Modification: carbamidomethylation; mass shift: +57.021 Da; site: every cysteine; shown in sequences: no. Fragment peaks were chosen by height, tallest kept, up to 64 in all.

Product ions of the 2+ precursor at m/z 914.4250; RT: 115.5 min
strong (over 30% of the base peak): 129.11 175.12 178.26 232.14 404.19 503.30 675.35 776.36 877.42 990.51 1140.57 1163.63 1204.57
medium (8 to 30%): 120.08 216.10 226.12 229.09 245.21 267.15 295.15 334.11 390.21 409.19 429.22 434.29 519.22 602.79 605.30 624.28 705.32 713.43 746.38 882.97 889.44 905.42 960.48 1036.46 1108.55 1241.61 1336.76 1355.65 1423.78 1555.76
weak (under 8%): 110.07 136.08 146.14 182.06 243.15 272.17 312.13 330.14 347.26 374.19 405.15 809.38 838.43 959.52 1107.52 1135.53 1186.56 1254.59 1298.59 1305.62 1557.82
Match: FFNNTPM(+15.99)AIASVDGDGR
Estimated probability: 0.99
Other candidates: nothing close
Modifications: oxidation on M7
Formula: C78H118N22O27S
Monoisotopic mass: 1826.8257 Da
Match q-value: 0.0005
Source protein: histidine kinase (RHE_CH02326, Q2K7T0)
Position in protein: 351-367
Peak assignments: immonium F at 120.08, y1 at 175.12, y2 at 232.14, a2 at 267.15, b2 at 295.15, y3-NH3 at 330.14, y4 at 404.19, b3 at 409.19, int. PM(+15.99)AI at 429.22, y5 at 519.22, y12++ at 602.79, b5 at 624.28, y7 at 705.32, y8 at 776.36, y9 at 889.44, precursor-H2O++ at 905.42, y10 at 960.48, y11 at 1107.52, y12-CH4SO at 1140.57, y12-H2O at 1186.56, y12 at 1204.57, y13 at 1305.62

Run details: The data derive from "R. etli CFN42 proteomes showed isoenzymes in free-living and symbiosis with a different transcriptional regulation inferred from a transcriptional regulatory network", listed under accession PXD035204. The biological source of the sample is Rhizobium etli CFN 42. Recorded for this sample: strain: CFN42; material: bacteroids from root nodules; setting: symbiosis with Phaseolus vulgaris; time: 18 days post-inoculation. Digestion: trypsin. Acquisition: HCD on LTQ.